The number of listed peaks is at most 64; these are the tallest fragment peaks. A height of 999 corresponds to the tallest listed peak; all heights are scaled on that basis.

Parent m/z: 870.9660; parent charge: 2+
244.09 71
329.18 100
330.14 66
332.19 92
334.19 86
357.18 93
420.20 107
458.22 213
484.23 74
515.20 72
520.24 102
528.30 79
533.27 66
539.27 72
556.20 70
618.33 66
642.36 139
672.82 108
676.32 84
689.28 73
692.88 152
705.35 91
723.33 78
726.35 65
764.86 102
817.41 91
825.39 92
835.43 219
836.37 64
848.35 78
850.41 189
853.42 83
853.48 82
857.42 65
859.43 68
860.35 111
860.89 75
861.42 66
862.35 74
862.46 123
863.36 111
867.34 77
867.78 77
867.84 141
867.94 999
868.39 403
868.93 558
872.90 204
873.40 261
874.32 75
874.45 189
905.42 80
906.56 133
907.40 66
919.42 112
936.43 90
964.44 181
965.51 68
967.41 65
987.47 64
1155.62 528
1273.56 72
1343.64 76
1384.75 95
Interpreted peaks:
817.41  y7
1155.62  y10
642.36  y11^2+
1384.75  y12
692.88  y12^2+
244.09  b2
357.18  b3
458.22  b4
329.18  a3
Peptide matches:
1. NELTKPLQQLQDSAR, 90%
Error: +0.5 ppm; Explained intensity: 17%; Bonds covered: 5 of 14; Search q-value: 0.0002; Precursor neutral mass: 1739.917 Da; Residues whose order the peaks leave open: N1-E2, P6-Q8, Q9-R15

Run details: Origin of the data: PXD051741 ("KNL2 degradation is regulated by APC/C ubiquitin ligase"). Taxon: Arabidopsis thaliana. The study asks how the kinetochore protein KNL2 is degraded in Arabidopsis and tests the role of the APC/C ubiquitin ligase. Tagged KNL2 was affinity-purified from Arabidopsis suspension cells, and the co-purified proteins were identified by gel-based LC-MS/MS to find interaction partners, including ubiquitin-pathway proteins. Conditions of this sample: extract: IgG bead affinity purification, in-gel tryptic digest. Enzymatic digestion was performed using trypsin. Mass spectrometer used: maXis.